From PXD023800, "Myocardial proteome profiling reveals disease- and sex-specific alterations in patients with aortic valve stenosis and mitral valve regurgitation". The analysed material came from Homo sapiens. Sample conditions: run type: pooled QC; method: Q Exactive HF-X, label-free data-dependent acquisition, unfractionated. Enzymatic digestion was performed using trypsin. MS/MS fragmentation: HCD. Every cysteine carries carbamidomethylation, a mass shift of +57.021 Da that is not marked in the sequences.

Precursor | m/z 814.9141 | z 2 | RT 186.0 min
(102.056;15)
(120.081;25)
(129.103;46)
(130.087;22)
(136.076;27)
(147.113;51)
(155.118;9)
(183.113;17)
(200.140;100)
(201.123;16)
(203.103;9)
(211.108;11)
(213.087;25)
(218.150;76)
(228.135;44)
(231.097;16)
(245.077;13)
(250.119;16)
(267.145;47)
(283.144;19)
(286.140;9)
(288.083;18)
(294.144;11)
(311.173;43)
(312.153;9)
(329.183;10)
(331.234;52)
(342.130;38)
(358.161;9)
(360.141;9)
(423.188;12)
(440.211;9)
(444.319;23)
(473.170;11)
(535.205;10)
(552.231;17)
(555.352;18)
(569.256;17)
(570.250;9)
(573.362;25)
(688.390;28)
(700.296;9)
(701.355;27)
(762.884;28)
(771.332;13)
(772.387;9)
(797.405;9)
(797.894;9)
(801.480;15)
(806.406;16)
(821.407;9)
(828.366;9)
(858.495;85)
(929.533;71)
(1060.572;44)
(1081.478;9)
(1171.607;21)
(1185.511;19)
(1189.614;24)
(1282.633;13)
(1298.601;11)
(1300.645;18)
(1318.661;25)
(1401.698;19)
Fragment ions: 102.056: E immonium, 129.103: y1-H2O, 130.087: y1-NH3, 147.113: y1, 200.140: a2, 201.123: y2-NH3, 211.108: b2-NH3, 213.087: internal TE(-18.01), 218.150: y2, 228.135: b2, 245.077: internal DE, 286.140: internal GLD, 311.173: b3-H2O, 312.153: b3-NH3, 329.183: b3, 331.234: y3, 342.130: internal TE(-18.01)E, 358.161: internal LDE, 423.188: b4-NH3, 440.211: b4, 444.319: y4, 473.170: internal TE(-18.01)EM, 552.231: b5-NH3, 555.352: y5-H2O, 569.256: b5, 573.362: y5, 688.390: y6, 700.296: b6, 701.355: y13++, 771.332: b7, 801.480: y7, 806.406: parent-NH3++, 858.495: y8, 929.533: y9, 1060.572: y10, 1171.607: y11-H2O, 1185.511: b11, 1189.614: y11, 1282.633: y12-H2O, 1298.601: b12, 1300.645: y12, 1401.698: y13
Best candidate: NLTE(-18.01)EMAGLDEIIAK (0.75); alternatively NLT(-18.01)EEMAGLDEIIAK (0.15)
The fragments leave the site open.
Neutral mass: 1627.814 Da